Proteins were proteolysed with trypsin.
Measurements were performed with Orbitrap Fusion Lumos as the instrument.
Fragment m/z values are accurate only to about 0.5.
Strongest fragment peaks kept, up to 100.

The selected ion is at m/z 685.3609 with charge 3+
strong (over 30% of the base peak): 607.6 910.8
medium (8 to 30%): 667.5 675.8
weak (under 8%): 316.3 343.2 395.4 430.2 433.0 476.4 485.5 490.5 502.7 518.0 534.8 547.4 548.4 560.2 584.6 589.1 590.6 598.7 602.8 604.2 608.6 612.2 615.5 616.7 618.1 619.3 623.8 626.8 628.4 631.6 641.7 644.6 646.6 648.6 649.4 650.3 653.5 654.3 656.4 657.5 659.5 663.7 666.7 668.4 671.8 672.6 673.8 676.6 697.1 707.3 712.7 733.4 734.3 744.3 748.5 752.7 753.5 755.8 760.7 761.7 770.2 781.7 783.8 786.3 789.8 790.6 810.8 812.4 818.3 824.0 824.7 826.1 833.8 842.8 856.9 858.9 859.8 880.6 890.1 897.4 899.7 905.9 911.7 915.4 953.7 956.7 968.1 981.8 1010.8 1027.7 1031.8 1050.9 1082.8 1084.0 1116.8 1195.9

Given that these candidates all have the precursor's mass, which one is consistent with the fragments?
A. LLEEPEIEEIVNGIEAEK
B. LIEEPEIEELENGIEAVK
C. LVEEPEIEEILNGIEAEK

Result: A, LLEEPEIEEIVNGIEAEK.

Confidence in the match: 85%
Annotated peaks:
mz,ion
607.6,y11-NH3 2+
628.4,y6-H2O